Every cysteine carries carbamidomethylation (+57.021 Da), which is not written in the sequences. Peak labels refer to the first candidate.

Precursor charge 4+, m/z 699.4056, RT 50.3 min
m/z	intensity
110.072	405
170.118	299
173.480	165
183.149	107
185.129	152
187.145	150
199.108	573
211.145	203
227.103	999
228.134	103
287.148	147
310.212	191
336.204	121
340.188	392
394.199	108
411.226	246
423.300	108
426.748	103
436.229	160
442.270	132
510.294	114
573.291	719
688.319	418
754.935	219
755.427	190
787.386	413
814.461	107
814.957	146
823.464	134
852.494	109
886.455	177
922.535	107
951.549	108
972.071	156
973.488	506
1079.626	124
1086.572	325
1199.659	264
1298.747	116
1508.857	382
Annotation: 436.229: y(3) +FNR, 573.291: y(4) +H, 287.148: y(4)++, 688.319: y(5) +D, 787.386: y(6) +V, 394.199: y(6)++, 886.455: y(7) +V, 973.488: y(8) +S, 1086.572: y(9) +L, 1199.659: y(10) +L, 1508.857: y(13) +PLV, 754.935: y(13)++, 823.464: y(14)++ +H, 922.535: y(16)++ +VV, 972.071: y(17)++ +V, 227.103: b(2) +PE, 340.188: b(3) +L, 411.226: b(4) +A, 510.294: b(5) +V, 426.748: b(7)++ +QK(hib), 951.549: b(8) +V, 814.461: y(14)-H2O++, 814.957: y(14)-NH3++, 199.108: a(2), 183.149: internal PL-CO, 185.129: internal LA, 211.145: internal PL, 228.134: internal VQ, 310.212: internal PLV, 336.204: internal VVH, 423.300: internal PLVL, 442.270: internal VQK(hib), 110.072: imm. H
Peptide call: PELAVQK(hib)VVVHPLVLLSVVDHFNR
Posterior probability: 90%
Mods: hydroxyisobutyrylation on K7; Calculated monoisotopic mass: 2793.5905 Da; Backbone bonds with an ion: 16 of 23

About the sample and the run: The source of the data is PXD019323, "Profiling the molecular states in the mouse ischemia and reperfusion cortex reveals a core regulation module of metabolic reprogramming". The sample was prepared from Mus musculus. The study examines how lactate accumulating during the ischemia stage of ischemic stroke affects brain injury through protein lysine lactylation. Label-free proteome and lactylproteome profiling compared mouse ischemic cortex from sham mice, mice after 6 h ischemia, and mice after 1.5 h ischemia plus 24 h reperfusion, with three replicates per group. The proteins had been digested by trypsin. Recorded with HCD fragmentation (instrument: Q Exactive Plus).